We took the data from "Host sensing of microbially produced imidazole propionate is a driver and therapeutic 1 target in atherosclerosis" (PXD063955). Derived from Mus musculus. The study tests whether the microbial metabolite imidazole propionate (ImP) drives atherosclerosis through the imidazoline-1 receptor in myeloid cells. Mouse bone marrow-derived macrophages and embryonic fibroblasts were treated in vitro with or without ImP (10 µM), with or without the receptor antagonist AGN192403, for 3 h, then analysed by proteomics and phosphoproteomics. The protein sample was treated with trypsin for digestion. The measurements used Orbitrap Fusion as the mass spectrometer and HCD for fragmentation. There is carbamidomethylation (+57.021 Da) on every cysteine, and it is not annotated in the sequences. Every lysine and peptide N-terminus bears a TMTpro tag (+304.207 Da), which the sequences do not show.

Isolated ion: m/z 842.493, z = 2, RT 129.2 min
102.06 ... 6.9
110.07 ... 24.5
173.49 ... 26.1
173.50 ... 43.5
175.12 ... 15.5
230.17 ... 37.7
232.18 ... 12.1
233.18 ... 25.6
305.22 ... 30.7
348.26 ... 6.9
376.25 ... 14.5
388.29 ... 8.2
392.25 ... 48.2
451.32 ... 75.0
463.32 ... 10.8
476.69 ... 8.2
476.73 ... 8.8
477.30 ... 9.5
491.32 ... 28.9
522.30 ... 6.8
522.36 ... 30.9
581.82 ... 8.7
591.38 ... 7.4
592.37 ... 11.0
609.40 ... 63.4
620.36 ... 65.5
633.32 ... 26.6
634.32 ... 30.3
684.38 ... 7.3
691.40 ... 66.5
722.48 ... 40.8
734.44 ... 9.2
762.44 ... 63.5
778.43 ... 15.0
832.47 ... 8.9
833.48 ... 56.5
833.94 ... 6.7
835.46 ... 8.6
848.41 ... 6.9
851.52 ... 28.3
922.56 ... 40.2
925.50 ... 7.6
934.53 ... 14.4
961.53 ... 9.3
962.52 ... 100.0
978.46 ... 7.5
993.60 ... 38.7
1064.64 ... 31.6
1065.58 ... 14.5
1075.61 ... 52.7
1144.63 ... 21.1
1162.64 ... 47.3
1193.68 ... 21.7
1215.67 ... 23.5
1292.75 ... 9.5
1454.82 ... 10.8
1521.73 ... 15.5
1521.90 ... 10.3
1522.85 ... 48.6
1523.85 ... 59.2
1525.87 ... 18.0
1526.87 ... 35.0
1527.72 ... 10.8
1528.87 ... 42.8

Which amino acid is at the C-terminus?
Lysine (K).

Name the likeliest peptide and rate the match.
  SVEAAAELSAK (0.99)

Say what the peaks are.
102.06 is E immonium; 305.22 is tag ion; 392.25 is b1; 451.32 is y1; 463.32 is a2; 491.32 is b2; 522.36 is y2; 591.38 is y3-H2O; 592.37 is a3; 609.40 is y3; 620.36 is b3; 691.40 is b4; 722.48 is y4; 734.44 is a5; 762.44 is b5; 833.48 is b6; 851.52 is y5; 922.56 is y6; 962.52 is b7; 993.60 is y7; 1064.64 is y8; 1075.61 is b8; 1144.63 is b9-H2O; 1162.64 is b9; 1193.68 is y9; 1215.67 is b10-H2O; 1292.75 is y10

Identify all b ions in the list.
b1, b2, b3, b4, b5, b6, b7, b8 and b9.

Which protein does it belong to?
Parathymosin (Ptms, Q9D0J8), residues 5 to 15.